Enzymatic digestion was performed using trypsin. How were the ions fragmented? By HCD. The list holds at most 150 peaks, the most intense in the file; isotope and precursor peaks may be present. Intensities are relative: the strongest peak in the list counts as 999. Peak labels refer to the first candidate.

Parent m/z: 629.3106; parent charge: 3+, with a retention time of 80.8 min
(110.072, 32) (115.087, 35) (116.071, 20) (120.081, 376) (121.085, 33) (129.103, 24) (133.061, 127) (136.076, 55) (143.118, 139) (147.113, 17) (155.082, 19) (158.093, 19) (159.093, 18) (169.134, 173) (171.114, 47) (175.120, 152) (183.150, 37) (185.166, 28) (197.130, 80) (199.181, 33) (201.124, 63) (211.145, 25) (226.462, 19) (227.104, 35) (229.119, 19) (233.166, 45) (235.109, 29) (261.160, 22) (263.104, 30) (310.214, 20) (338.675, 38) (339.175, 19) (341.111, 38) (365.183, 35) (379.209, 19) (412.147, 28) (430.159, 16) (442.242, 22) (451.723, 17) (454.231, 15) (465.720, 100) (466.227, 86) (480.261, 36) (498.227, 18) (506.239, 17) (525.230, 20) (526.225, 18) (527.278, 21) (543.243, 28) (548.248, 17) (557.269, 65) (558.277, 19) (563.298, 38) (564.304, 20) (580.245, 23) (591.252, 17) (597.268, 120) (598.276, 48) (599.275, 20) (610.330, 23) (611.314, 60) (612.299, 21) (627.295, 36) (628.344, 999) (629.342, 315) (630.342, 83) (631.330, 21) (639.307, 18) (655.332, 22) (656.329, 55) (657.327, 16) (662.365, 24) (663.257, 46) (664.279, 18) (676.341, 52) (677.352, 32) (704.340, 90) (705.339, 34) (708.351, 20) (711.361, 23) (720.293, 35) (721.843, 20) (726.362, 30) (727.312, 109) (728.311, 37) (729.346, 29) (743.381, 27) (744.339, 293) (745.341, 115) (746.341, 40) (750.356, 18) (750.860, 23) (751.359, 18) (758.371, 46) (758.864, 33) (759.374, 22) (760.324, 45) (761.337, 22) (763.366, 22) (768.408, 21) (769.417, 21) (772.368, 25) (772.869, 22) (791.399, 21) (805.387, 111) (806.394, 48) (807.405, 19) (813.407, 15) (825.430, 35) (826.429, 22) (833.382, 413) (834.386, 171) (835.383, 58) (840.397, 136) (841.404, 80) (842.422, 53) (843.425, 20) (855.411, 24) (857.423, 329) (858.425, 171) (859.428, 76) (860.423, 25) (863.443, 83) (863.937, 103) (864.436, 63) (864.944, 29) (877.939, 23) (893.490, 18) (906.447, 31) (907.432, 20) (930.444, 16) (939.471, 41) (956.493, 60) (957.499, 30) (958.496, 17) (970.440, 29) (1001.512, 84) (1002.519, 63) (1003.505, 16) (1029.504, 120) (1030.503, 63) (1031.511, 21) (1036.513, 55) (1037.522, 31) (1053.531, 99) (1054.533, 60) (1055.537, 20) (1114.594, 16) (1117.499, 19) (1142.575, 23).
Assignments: none made
Putative peptide: unknown
Neutral mass: 1884.910 Da